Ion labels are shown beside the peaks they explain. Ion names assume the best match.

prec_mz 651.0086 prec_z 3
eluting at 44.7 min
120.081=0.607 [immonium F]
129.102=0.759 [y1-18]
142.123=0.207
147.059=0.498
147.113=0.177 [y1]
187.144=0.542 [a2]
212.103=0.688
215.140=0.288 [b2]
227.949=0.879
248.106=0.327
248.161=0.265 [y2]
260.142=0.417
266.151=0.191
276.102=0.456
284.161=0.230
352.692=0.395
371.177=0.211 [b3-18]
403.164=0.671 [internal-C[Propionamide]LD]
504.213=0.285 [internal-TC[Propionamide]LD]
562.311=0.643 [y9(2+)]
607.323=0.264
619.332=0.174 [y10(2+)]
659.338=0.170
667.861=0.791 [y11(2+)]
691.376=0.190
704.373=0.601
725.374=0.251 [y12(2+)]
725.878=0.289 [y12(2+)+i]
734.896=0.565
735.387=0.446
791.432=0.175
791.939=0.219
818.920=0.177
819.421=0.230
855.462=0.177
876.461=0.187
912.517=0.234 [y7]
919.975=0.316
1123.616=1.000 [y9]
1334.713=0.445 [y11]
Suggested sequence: ITC[Propionamide]LDPNPNFEKFLTK
Assignment confidence: moderate
Measured neutral mass: 1950.004 Da

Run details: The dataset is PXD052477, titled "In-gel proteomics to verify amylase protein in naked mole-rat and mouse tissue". Species listed for the study: Mus musculus and Heterocephalus glaber. Sample conditions: extract: in-gel tryptic digest. enzyme=trypsin. Spectra were recorded on Orbitrap Exploris 480 using HCD fragmentation.